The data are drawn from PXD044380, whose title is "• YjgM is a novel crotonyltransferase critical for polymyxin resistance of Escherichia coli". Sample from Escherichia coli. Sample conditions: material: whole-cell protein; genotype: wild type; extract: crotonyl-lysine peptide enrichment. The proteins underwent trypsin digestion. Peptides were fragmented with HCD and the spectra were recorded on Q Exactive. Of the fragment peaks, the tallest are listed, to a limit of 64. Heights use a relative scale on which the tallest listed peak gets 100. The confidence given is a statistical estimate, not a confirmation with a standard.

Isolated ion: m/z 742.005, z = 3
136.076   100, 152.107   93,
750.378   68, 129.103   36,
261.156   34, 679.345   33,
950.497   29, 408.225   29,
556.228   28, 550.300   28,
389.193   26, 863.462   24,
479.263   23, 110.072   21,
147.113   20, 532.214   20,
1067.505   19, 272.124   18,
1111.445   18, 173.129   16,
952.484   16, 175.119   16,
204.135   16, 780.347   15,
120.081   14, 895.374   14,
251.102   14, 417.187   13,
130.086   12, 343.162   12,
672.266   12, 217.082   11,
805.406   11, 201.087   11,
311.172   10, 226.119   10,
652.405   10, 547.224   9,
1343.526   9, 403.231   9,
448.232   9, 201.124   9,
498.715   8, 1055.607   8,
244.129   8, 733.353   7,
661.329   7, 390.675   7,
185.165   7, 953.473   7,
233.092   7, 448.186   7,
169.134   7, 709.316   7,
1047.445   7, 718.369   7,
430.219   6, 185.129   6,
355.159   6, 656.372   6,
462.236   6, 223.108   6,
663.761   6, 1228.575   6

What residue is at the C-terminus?
That is lysine (K).

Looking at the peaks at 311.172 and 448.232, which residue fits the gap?
Peak-to-peak difference 137.060; matches histidine (H), residue mass 137.059.

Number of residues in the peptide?
19 residues.

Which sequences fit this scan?
NK(+68.03)HM(+15.99)NADTDYSIAEAAFNK, probability 99%

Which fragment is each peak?
y1 = 147.113, y2 = 261.156, y3 = 408.225, y4 = 479.263, y5 = 550.300, y6 = 679.345, y7 = 750.378, y8 = 863.462, y9 = 950.497, y11 = 1228.575, b2 = 311.172, b3 = 448.232, b5 = 709.316, b5^2+ = 355.159, b6 = 780.347, b6^2+ = 390.675, b7 = 895.374, b7^2+ = 448.186, b8^2+ = 498.715, b9 = 1111.445, b9^2+ = 556.228, y1-H2O = 129.103, y1-NH3 = 130.086, y2-NH3 = 244.129, y4-NH3 = 462.236, y6-H2O = 661.329, y7-NH3 = 733.353, b3-H2O = 430.219, b9-CH4SO = 1047.445, b9-H2O^2+ = 547.224, b11-H2O = 1343.526, b11-H2O^2+ = 672.266, internal SI-CO = 173.129, internal IA = 185.129, internal AE = 201.087, internal SI = 201.124, internal DT = 217.082, internal YS-CO = 223.108, internal YS-H2O = 233.092, internal YS = 251.102, internal AEA = 272.124, internal AEAA = 343.162, imm(H) = 110.072, imm(F) = 120.081, imm(Y) = 136.076

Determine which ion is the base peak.
That's imm(Y) at m/z 136.076, in other words the immonium ion of tyrosine.

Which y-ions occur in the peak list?
y1, y2, y3, y4, y5, y6, y7, y8, y9 and y11.

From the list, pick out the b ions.
b2, b3, b5, b6, b7, b8 and b9.

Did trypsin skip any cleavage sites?
No missed sites.